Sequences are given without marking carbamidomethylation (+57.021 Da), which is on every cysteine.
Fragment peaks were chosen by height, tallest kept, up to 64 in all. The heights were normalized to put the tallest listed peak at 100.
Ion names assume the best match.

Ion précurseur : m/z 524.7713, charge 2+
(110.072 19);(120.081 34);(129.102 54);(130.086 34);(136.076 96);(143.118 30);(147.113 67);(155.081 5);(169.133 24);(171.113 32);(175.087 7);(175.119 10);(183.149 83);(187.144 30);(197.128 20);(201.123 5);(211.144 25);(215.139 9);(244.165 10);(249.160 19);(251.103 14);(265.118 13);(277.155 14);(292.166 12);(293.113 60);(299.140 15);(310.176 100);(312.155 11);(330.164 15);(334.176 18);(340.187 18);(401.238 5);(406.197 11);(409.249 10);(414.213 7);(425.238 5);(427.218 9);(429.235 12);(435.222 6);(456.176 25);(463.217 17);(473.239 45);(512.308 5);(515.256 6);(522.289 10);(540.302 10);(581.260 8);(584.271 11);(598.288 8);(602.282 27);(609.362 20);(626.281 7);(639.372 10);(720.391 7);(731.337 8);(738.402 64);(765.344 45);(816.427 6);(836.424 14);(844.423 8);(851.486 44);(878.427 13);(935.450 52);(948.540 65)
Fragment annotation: 147.113 y1 +K, 310.176 y2 +Y, 473.239 y3 +Y, 602.282 y4 +E, 765.344 y5 +Y, 878.427 y6 +L, 935.450 y7 +G, 171.113 b2 +LG, 129.102 y1-H2O, 130.086 y1-NH3, 292.166 y2-H2O, 584.271 y4-H2O, 143.118 a2, 334.176 internal GLY, 406.197 internal LYE, 456.176 internal YEY, 463.217 internal GLYE, 136.076 immonium Y
Candidates, best first:
1. LGLYEYYK	99%
Monoisotopic mass: 1047.5277 Da
Explained intensity: 46%
Bonds covered: 7 of 7

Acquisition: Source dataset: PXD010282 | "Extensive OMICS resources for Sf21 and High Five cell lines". Species listed for the study: Spodoptera frugiperda and Trichoplusia ni. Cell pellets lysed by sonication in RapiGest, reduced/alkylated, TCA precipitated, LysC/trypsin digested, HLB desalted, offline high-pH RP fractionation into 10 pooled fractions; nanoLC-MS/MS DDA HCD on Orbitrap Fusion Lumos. Sample conditions: strain: Sf21; material: cells; extract: tryptic peptides, high pH reversed-phase prefractionated; method: MaxQuant Andromeda peak list, HCD FTMS. enzyme=trypsin. Processing: isotope clusters collapsed and converted to charge 1; other peaks left as measured.